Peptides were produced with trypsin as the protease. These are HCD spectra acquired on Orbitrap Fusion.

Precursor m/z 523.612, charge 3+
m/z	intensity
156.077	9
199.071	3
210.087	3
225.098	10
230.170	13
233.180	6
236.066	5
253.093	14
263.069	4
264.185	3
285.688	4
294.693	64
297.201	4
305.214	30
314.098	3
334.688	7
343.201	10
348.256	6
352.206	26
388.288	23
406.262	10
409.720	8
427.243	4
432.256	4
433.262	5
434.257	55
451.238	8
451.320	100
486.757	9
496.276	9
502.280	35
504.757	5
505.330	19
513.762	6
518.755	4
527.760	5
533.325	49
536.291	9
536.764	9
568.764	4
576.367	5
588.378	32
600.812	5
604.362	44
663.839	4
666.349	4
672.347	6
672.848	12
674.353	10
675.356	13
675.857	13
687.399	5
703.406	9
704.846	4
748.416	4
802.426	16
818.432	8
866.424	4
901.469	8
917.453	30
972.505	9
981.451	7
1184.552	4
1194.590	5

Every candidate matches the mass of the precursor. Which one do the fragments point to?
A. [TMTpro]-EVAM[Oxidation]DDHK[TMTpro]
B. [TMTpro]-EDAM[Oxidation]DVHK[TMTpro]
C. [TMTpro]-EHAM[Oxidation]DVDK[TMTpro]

The peptide is [TMTpro]-EVAM[Oxidation]DDHK[TMTpro] (A).

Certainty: 0.98
Assignments:
* 451.320 = y1
* 294.693 = y2^2
* 434.257 = b1
* 533.325 = b2
* 604.362 = b3
* 502.280 = parent-CH4SO^3
* 588.378 = y2
* 917.453 = b6-CH4SO
* 305.214 = tag ion
* 352.206 = y3^2
* 505.330 = a2
* 802.426 = b5-CH4SO
* 253.093 = int(DH)
* 225.098 = int(DH-CO)
* 343.201 = y3-H2O^2
* 406.262 = a1
* 486.757 = y6-CH4SO^2
* 703.406 = y3
* 972.505 = y6-CH4SO
* 818.432 = y4
* 409.720 = y4^2
* 901.469 = y5-CH4SO
* 981.451 = b6
* 687.399 = b4-CH4SO
* 576.367 = a3
* 518.755 = y6^2
* 866.424 = b5
* 263.069 = int(M[Oxidation]D)